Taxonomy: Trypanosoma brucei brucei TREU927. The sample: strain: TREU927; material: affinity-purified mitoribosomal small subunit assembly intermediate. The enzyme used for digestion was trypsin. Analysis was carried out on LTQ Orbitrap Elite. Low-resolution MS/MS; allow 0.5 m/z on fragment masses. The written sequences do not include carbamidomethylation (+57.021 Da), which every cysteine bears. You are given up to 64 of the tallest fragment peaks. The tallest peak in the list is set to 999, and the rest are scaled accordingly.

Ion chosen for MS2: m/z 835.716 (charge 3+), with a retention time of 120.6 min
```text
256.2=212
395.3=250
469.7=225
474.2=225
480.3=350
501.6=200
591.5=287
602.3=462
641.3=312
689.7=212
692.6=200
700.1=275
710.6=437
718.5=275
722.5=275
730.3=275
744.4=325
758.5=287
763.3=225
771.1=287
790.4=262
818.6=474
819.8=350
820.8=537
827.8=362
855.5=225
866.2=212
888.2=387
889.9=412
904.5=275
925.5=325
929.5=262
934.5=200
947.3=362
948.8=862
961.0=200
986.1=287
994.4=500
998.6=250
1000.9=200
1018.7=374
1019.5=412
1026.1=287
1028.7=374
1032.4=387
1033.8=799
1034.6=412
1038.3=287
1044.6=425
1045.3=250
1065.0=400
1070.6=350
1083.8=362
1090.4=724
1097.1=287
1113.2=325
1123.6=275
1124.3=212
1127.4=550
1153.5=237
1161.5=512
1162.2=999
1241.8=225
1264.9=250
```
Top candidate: no peptide assigned
Neutral mass: 2504.126 Da